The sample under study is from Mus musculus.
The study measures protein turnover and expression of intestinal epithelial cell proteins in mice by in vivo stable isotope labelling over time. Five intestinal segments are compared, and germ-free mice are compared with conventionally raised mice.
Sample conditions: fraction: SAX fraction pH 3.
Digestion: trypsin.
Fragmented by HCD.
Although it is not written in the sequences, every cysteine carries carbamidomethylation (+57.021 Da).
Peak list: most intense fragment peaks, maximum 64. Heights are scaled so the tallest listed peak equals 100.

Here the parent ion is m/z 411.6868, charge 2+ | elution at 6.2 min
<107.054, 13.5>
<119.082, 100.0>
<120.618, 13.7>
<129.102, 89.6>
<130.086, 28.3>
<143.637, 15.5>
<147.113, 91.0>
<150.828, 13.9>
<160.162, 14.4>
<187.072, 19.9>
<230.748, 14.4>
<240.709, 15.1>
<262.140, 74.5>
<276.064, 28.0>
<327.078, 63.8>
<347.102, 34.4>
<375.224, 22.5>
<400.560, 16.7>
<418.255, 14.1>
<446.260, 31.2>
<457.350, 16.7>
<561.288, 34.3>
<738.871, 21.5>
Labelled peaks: 147.11 -> y1 +K | 262.14 -> y2 +D | 375.22 -> y3 +L | 446.26 -> y4 +A | 561.29 -> y5 +D | 129.10 -> y1-H2O | 130.09 -> y1-NH3 | 347.10 -> int CDA
Hits:
#1 TCDALDK: high
Mods: only the fixed ones; Elemental formula: C32H55N9O14S; Calculated monoisotopic mass: 821.3589 Da; Mass error: +0.2 ppm; Organism: Mus musculus; Measured neutral mass: 821.359 Da; Order not shown by the fragments: T1-C2